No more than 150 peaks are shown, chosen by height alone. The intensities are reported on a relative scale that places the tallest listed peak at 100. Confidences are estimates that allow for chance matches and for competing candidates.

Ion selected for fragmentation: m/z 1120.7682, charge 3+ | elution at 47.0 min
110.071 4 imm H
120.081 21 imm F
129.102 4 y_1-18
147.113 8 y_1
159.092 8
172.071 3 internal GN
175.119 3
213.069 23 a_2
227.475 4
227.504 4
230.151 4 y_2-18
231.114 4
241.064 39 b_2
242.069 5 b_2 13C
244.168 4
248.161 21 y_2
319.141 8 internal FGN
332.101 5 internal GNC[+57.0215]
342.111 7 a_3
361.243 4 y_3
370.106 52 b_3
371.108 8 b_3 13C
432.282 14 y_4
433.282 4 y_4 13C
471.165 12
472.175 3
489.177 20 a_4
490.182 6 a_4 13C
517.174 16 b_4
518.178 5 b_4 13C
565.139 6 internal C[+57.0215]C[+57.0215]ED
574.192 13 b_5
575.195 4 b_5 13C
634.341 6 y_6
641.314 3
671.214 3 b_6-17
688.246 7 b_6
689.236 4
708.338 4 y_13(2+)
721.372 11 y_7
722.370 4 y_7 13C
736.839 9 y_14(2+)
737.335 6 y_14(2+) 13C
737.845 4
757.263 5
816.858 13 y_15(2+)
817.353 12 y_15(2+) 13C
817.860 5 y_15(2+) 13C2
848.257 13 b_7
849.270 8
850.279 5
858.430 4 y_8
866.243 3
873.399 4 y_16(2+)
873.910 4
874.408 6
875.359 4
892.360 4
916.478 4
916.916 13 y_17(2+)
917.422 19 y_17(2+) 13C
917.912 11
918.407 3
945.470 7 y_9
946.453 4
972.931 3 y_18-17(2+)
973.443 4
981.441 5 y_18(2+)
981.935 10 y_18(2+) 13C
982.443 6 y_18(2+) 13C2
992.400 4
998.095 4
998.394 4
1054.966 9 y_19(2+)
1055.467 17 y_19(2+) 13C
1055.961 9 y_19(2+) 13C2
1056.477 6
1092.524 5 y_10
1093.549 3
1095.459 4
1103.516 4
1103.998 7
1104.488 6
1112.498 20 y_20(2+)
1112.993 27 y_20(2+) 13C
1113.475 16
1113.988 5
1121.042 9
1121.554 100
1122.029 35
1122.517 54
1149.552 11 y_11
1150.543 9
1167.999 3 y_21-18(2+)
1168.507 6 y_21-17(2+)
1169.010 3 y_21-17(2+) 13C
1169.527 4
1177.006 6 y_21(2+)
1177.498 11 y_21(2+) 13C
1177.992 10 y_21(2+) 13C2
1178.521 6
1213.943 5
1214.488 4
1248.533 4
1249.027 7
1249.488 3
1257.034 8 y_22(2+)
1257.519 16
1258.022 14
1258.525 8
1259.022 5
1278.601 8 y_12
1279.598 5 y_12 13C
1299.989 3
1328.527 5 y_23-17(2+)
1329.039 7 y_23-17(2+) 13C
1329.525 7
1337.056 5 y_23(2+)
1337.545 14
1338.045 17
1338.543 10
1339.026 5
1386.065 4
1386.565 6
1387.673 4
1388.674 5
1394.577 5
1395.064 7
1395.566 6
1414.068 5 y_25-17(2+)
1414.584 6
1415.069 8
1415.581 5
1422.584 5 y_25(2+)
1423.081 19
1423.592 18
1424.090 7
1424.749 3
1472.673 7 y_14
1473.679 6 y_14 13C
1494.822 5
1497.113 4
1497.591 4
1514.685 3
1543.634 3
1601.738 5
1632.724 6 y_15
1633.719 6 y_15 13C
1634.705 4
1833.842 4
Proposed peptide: C[+39.9949]PEFGNC[+57.0215]C[+57.0215]EDFESLC[+57.0215]GHEGFSHSSDAITK - 0.75
Neutral mass: 3359.283 Da

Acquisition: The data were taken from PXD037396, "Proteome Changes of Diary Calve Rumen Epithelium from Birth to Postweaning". Biological source: Bos taurus. The study follows how the rumen epithelium of dairy calves changes in protein make-up from birth to after weaning. Male Holstein calves were sampled at day 0, 30, 60 and 90 of age, five per age. Their rumen epithelium was profiled by label-free shotgun proteomics. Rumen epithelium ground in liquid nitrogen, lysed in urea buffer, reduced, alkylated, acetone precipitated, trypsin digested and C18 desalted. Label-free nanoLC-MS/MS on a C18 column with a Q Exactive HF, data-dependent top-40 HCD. The sample: strain: Holstein; material: rumen epithelium. The digest was prepared with trypsin. Measured on Q Exactive HF (HCD).